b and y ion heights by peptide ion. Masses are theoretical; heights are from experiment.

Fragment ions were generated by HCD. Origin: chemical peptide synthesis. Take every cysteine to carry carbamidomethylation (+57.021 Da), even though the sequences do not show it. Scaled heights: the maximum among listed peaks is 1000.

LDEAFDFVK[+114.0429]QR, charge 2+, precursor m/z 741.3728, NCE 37
{175.119, 250} y1+
{229.118, 710} b2+
{303.178, 180} y2+
{358.161, 310} b3+
{429.198, 90} b4+
{545.315, 500} y3+
{576.266, 10} b5+
{644.384, 410} y4+
{791.452, 900} y5+
{906.479, 1000} y6+
{1053.548, 770} y7+
{1124.585, 420} y8+
{1253.627, 120} y9+
{1368.654, 100} y10+

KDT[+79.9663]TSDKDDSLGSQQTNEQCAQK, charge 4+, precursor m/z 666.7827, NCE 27
{147.113, 370} y1+
{244.129, 100} b2+
{275.171, 150} y2+
{346.208, 250} y3+
{425.143, 70} b3+
{439.195, 100} y7++
{448.517, 60} b12+++
{477.528, 130} b13+++
{489.719, 110} y8++
{506.239, 370} y4+
{520.214, 110} b14+++
{543.703, 130} b9++
{553.748, 80} y9++
{562.900, 80} b15+++
{587.219, 210} b10++
{596.583, 320} b16+++
{617.778, 390} y10++
{634.298, 630} y5+
{643.761, 350} b11++
{672.272, 490} b12++
{677.611, 140} b18+++
{715.788, 300} b13++
{728.250, 90} b6+
{763.340, 1000} y6+
{779.817, 500} b14++
{843.846, 500} b15++
{877.383, 970} y7+
{894.370, 130} b16++
{951.392, 90} b17++
{978.431, 540} y8+
{1106.490, 150} y9+

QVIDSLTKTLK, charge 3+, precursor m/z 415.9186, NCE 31
{147.113, 493} y1+
{228.134, 72} b2+
{260.197, 174} y2+
{295.697, 116} y5++
{352.239, 188} y6++
{361.245, 348} y3+
{395.755, 493} y7++
{453.269, 783} y8++
{489.340, 348} y4+
{509.811, 391} y9++
{590.387, 1000} y5+
{703.471, 203} y6+
{790.503, 377} y7+
{905.530, 493} y8+

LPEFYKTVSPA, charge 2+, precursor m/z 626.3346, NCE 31
{187.108, 1000} y2+
{211.144, 120} b2+
{274.140, 270} y3+
{340.187, 40} b3+
{487.255, 80} b4+
{569.793, 430} y10++
{765.414, 90} y7+
{912.483, 150} y8+
{1041.525, 110} y9+
{1065.562, 110} b9+
{1138.578, 50} y10+

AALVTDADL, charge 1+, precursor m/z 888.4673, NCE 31
{132.102, 30} y1+
{143.081, 50} b2+
{247.129, 60} y2+
{256.166, 1000} b3+
{318.166, 70} y3+
{355.234, 290} b4+
{456.282, 90} b5+
{534.241, 90} y5+
{571.309, 80} b6+
{642.346, 60} b7+
{757.373, 50} b8+